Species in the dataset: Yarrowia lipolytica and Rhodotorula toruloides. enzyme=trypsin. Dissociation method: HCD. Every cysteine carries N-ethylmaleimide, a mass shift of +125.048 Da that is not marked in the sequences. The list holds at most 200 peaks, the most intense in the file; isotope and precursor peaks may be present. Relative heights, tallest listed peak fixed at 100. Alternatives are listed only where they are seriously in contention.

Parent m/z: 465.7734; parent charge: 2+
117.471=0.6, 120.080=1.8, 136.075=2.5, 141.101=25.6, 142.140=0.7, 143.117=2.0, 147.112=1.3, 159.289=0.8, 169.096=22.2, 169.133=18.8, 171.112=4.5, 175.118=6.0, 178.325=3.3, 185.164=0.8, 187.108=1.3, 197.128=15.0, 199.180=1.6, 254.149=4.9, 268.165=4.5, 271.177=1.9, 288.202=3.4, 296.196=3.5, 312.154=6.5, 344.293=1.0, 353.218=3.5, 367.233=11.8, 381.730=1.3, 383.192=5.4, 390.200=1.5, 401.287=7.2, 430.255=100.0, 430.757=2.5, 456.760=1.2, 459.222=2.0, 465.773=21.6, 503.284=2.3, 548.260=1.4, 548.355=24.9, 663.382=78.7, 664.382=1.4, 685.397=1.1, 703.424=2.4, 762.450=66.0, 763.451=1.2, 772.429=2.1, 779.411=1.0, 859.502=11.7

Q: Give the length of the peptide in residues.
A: It contains 8 residues.

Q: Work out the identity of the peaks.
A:
* 430.255 = y7++
* 663.382 = y5+
* 762.450 = y6+
* 141.101 = a2+
* 548.355 = y4+
* 169.096 = b2+
* 465.773 = parent++
* 169.133 = internal PV-CO
* 197.128 = internal PV
* 859.502 = y7+
* 401.287 = y3+
* 312.154 = internal PVD
* 175.118 = y1+
* 383.192 = b4+
* 268.165 = b3+
* 288.202 = y2+
* 430.757 = y7++ isotope
* 459.222 = internal PVDF
* 271.177 = y2-NH3+
* 120.080 = imm. F
* 664.382 = y5+ isotope
* 381.730 = y6++
* 763.451 = y6+ isotope

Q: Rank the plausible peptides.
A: APVDFILR (99%)

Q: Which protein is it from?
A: Cytoplasm protein (Rt10032_c15g5565, A0A511KMF0, Rhodotorula toruloides), residues 782 to 789 (not unique: other genes encoding it, 3).

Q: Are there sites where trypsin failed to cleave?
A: None were missed.

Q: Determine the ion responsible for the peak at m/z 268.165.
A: The ion b3+ accounts for m/z 268.165: the first 3 residues (APV), charge 1+.

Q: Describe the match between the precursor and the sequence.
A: Compared with the calculated m/z (465.7740), the error amounts to -1.3 ppm.